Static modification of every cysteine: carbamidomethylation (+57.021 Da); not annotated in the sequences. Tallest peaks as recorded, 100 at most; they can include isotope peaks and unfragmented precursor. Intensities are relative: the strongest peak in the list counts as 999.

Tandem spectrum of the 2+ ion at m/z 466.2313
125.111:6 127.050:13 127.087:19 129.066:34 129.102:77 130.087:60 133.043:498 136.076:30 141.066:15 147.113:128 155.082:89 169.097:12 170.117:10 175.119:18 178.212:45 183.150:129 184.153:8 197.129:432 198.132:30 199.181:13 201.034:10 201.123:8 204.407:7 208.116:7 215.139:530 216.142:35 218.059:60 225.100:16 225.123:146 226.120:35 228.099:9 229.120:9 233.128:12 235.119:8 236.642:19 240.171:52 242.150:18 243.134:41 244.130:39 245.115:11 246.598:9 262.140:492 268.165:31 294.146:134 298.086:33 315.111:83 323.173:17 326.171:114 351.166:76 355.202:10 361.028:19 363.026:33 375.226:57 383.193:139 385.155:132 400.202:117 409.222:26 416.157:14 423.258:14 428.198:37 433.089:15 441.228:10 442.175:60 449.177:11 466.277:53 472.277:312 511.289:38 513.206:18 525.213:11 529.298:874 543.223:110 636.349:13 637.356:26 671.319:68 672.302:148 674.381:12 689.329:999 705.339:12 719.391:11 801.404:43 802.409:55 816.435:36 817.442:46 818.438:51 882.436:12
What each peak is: 147.11 is y1, 262.14 is y2, 375.23 is y3, 472.28 is y4, 236.64 is y4(2+), 529.30 is y5, 689.33 is y6, 802.41 is y7, 243.13 is b2, 129.10 is y1-H2O, 130.09 is y1-NH3, 244.13 is y2-H2O, 245.12 is y2-NH3, 511.29 is y5-H2O, 671.32 is y6-H2O, 672.30 is y6-NH3, 225.12 is b2-H2O, 385.16 is b3-H2O, 442.18 is b4-H2O, 215.14 is a2, 127.09 is int GP-CO, 155.08 is int GP, 201.12 is int ID-CO, 218.06 is int CG, 229.12 is int ID, 268.17 is int GPI, 315.11 is int CGP, 326.17 is int PID, 383.19 is int GPID, 428.20 is int LCGP, 133.04 is imm. C(cam), 216.14 is a2 iso1
Call: ELCGPIDK (very strong, 99%)
Chemical formula: C39H66N10O14S
Calculated monoisotopic mass: 930.4481 Da
Precursor error: -0.0 ppm
Intensity explained: 73%
Bond coverage: 7 of 7
Protein match: Proteasome inhibitor PI31 subunit (LOC113501817, A0A7E5WDX2)
Protein positions: 117-124
Order not fixed by the main ion series: none

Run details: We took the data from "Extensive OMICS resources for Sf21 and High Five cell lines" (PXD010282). The study's record names Spodoptera frugiperda and Trichoplusia ni. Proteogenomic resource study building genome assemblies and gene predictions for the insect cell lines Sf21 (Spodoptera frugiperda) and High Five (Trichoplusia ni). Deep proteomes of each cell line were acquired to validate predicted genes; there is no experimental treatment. Experimental condition: strain: High Five; material: cells; extract: tryptic peptides, high pH reversed-phase prefractionated; method: MaxQuant Andromeda peak list, HCD FTMS. Proteins were cut into peptides with trypsin. The peak lists were processed by MaxQuant, which moves fragments of known charge to their 1+ m/z.